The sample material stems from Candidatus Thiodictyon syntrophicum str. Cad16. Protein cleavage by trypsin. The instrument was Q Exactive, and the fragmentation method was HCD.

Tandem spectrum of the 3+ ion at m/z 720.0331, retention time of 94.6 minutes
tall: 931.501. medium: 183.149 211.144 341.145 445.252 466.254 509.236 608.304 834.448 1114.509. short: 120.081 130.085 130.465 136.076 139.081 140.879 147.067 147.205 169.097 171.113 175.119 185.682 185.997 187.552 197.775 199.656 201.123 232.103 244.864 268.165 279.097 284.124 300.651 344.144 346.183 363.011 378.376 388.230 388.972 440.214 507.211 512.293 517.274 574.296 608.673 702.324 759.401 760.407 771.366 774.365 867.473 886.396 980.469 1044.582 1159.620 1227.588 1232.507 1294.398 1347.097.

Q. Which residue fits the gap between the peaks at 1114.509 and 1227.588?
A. Gap 113.079: leucine or isoleucine (L/I), residue mass 113.084.

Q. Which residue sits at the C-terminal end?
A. That is arginine (R).

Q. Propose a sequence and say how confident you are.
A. PAGDPAVYDLDLPLFEVGNR
Conf.: 99%

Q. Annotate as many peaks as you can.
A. 931.501 -> y_8; 341.145 -> b_4; 608.304 -> b_7; 445.252 -> y_4; 183.149 -> LP-CO internal; 1114.509 -> b_11; 834.448 -> y_7; 509.236 -> b_6; 466.254 -> y_8 2+; 211.144 -> LP internal; 175.119 -> y_1; 120.081 -> imm. F; 136.076 -> imm. Y; 886.396 -> b_9; 1227.588 -> b_12; 771.366 -> b_8; 346.183 -> y_3; 169.097 -> b_2; 507.211 -> YDLD internal; 1159.620 -> y_10; 1044.582 -> y_9; 279.097 -> YD internal; 574.296 -> y_5; 268.165 -> PAV internal; 344.144 -> DLD internal; 284.124 -> DPA internal; 171.113 -> AV internal

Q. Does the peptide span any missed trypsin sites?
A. It has none.

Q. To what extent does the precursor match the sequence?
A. The m/z should be 720.0320 in theory, so the error is +1.5 ppm.